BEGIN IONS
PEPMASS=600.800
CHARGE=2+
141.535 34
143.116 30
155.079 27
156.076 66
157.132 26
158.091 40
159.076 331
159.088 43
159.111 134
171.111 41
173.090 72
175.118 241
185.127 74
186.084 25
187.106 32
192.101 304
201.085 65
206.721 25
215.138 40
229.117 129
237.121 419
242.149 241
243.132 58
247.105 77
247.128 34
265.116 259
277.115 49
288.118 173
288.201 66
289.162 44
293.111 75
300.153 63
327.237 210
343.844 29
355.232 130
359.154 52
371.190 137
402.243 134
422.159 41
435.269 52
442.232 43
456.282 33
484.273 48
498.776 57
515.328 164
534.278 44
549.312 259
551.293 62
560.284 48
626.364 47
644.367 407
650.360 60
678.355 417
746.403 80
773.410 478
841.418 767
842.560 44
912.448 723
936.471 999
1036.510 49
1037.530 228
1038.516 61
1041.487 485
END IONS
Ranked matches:
* YTYEELLNR (confident)
Modifications: none
Molecular formula: C54H81N13O18
Cleavages seen: 8 of 8
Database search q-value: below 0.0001
Organism: Homo sapiens
Precursor neutral mass: 1199.585 Da
Termini: one end was not made by the enzyme
Residues the ladder does not order: none
What each peak is:
y1-NH3 158.091
y1 175.118
internal EL-CO 215.138
a2 237.121
internal EL 243.132
b2-H2O 247.105
b2 265.116
y2 289.162
internal YE 293.111
y3 402.243
y4 515.328
y5-H2O 626.364
y5 644.367
y6 773.410
y7 936.471
y8 1037.530

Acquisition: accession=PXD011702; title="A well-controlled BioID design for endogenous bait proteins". The sample analysed here came from Homo sapiens. Sample details: strain: HCT116; material: cells; treatment: doxorubicin and biotin; dose: doxorubicin 1 µM; biotin 50 µM; time: 24 h; medium: McCoy's 5A with dialyzed FBS; extract: streptavidin enrichment of biotinylated proteins. Protease for the digest: trypsin. The spectra were recorded on Q Exactive. Where isotope peaks gave a fragment's charge, it was converted to its singly charged m/z.